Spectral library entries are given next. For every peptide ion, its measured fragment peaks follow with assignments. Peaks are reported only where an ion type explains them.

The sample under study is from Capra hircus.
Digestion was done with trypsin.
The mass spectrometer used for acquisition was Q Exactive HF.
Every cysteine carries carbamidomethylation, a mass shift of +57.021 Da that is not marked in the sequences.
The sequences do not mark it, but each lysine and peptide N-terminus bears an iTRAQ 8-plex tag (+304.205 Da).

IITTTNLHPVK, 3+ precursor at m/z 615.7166
110.071|100 immonium H
169.134|16 internal-PV-CO
197.129|5 internal-PV
418.292|28 b1
451.314|35 y1
531.382|15 b2
550.381|7 y2
632.427|6 b3
647.436|35 y3
715.459|4 b4-H2O
816.519|6 b5-H2O
834.515|5 b5
930.549|5 b6-H2O
948.566|18 b6
1061.647|7 b7
Estimated confidence: confident, 99%

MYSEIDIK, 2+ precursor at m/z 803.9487
136.076|18 immonium Y
217.083|9 internal-SE
305.209|29 cleaved tag
408.256|19 a1
436.250|100 b1
445.192|11 internal-SEID
451.313|64 y1
564.400|41 y2
571.317|17 a2
599.310|38 b2
668.336|12 b3-H2O
679.430|14 y3
686.347|18 b3
792.504|9 y4
797.375|11 b4-H2O
815.389|49 b4
928.476|21 b5
1043.493|61 b6
1156.572|13 b7
1171.654|13 y7
Estimated confidence: confident, 99%